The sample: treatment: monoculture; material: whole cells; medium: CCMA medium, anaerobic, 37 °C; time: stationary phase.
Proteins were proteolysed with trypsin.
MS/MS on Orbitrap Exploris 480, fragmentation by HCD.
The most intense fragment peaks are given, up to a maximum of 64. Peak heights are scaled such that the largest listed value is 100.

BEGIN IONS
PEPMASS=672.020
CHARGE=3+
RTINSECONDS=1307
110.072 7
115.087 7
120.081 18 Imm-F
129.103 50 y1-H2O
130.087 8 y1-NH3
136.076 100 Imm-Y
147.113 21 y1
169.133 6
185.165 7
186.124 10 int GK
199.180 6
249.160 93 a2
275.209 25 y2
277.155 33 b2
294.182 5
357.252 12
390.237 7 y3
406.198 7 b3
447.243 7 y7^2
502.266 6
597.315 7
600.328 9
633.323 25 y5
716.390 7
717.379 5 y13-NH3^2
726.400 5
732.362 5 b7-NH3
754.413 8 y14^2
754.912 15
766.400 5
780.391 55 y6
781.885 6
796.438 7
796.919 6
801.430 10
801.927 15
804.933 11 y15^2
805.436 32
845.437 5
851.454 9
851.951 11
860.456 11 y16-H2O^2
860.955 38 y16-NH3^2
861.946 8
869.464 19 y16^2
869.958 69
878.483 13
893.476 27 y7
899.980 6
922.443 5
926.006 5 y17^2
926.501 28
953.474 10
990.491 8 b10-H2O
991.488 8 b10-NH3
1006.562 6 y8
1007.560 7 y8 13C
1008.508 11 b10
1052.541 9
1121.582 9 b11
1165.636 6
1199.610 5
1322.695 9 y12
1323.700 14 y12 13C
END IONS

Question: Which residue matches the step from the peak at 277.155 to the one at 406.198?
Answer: The residue mass of glutamate (E) is 129.043, which matches the gap of 129.043.

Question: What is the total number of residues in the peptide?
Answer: Its length is 18 residues.

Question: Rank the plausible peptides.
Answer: YLETGKGTGTLLFNEDKK - secure, 99%

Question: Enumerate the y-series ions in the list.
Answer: y1, y2, y3, y5, y6, y7, y8, y12, y14, y15, y16 and y17.

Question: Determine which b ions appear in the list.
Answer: b2, b3, b10 and b11.

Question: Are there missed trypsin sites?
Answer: The chain stayed uncut after K6 and K17, which makes 2.

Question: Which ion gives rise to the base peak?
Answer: The peak at m/z 136.076 is the ion Imm-Y, which here means the immonium ion of tyrosine.